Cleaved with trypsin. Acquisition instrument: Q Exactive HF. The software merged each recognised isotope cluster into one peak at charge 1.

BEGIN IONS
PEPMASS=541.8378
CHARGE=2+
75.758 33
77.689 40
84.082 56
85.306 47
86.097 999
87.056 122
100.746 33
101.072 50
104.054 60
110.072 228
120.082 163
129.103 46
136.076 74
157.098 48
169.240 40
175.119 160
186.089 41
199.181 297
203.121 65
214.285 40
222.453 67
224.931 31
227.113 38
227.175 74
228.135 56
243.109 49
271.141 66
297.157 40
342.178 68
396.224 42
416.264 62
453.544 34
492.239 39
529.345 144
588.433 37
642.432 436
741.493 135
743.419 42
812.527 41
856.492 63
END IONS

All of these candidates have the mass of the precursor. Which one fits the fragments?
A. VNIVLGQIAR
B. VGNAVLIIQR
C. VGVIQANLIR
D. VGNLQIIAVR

B. Matched b and y ion counts: 1 for A, 9 for B, 2 for C and 4 for D.

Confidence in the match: 0.99
Annotation: immonium L/I at 86.097, y_5 at 642.432, internal-LI-CO at 199.181, y_1 at 175.119, y_4 at 529.345, y_6 at 741.493, immonium N at 87.056, internal-LI at 227.175, b_4 at 342.178, b_3 at 271.141, y_3 at 416.264, immonium Q at 101.072, internal-GNA at 243.109, b_2 at 157.098, a_2 at 129.103, internal-NA at 186.089, y_7 at 812.527